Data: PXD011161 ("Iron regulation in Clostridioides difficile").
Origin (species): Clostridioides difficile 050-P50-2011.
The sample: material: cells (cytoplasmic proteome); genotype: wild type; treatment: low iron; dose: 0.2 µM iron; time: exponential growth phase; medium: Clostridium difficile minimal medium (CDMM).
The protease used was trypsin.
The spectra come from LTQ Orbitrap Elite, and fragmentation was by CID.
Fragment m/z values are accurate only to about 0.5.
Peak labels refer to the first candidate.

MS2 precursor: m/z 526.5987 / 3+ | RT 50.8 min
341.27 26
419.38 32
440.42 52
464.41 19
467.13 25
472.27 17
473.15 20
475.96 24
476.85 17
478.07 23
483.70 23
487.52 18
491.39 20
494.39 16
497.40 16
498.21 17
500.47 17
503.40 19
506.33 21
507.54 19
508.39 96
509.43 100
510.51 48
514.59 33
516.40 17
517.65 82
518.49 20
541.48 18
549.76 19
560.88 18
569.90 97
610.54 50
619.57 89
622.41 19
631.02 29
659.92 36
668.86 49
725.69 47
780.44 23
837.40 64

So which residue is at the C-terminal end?
K, lysine.

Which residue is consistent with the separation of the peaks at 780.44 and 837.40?
They sit 56.96 apart, and that matches glycine (G) (residue mass 57.02).

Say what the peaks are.
y4: 464.41
y7: 780.44
y8: 837.40
y8^2+: 419.38
y9^2+: 475.96
y11^2+: 569.90
y12^2+: 619.57
y13^2+: 668.86
y14^2+: 725.69
b4: 341.27
b5: 440.42
b6: 541.48
b11^2+: 514.59
b13^2+: 622.41

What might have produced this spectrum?
GALVVTSIGDNSEMGK 99%

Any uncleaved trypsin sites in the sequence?
No missed sites.